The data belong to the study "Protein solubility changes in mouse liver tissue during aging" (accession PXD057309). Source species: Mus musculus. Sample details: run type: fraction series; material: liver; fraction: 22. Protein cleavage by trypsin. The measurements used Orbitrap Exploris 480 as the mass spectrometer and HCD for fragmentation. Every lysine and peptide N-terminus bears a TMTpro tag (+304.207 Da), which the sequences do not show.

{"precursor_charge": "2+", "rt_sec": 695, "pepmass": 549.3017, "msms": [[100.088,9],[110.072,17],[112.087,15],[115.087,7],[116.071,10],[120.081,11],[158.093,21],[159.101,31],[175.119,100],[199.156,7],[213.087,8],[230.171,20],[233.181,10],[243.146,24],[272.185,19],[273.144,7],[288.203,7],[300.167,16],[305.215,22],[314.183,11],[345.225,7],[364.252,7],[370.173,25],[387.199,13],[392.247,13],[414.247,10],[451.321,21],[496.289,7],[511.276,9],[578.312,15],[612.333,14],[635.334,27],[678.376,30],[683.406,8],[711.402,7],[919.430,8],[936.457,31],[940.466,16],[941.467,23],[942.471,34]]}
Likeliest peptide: YSGVPDR (90%)
PTMs: only the fixed ones
Formula: C42[13C]7H77N11[15N]2O15
Intensity explained: 32%
Bond coverage: 3 of 6
Fragment ions: 112.09: immonium R-17, 158.09: y1-17, 175.12: y1, 305.22: intact tag, 370.17: y3-17, 387.20: y3, 612.33: b3, 683.41: a4, 711.40: b4